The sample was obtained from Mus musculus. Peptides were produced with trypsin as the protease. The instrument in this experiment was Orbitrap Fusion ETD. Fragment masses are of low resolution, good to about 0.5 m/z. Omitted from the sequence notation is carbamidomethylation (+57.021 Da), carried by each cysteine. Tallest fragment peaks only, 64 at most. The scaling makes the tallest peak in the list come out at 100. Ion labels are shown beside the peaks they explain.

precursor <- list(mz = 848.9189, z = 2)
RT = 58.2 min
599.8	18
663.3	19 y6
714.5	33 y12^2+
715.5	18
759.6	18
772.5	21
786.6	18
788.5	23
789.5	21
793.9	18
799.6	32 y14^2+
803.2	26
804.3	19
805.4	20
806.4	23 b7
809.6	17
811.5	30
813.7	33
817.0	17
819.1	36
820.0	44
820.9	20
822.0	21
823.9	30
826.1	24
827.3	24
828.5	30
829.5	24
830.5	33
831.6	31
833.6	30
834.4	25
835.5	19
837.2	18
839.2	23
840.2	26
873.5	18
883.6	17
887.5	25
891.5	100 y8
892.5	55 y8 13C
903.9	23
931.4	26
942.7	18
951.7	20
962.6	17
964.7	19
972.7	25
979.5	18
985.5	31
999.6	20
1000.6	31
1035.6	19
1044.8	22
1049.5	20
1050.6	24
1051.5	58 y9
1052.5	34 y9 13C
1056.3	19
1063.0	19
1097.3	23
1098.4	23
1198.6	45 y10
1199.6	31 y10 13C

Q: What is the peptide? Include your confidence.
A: VGINDFCPMGFGVKR [99%]

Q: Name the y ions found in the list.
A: y6, y8, y9, y10, y12 and y14.

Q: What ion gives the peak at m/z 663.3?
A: Ion: y6. m/z: 663.3. Corresponds to the last 6 residues (GFGVKR), charge 1+.

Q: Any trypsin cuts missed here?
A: Missed after K14; count 1.

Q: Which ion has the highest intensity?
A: m/z 891.5, ion y8, the last 8 residues (PMGFGVKR), charge 1+.